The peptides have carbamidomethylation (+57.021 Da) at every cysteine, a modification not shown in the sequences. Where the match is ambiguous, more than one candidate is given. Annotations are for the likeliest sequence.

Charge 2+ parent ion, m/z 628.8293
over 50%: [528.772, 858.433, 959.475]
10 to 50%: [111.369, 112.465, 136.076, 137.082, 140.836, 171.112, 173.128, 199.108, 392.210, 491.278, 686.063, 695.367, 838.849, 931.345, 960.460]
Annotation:
y4	392.210
y5 +V	491.278
y7 +GF	695.367
y8 +Y	858.433
y9 +T	959.475
y10^2 +P	528.772
a2	173.128
internal PT-28	171.112
internal PT	199.108
immonium Y	136.076
Candidate: ISPTYGFVSGTK, very strong
Molecular formula: C58H89N13O18
Explained intensity: 68%
Cleavages seen: 6 of 11
Neutral mass: 1255.644 Da

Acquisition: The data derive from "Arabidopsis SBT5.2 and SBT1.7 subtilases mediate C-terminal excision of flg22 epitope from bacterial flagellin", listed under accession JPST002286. Sample conditions: organism: Arabidopsis thaliana; strain: Columbia; material: native 2D gel piece of submerged culture medium; genotype: wild type; medium: B5 liquid medium with 1% sucrose; extract: in-gel Lys-C/trypsin digest. The enzyme used for digestion was trypsin. Mass spectrometer: Q Exactive. Fragmentation method: HCD.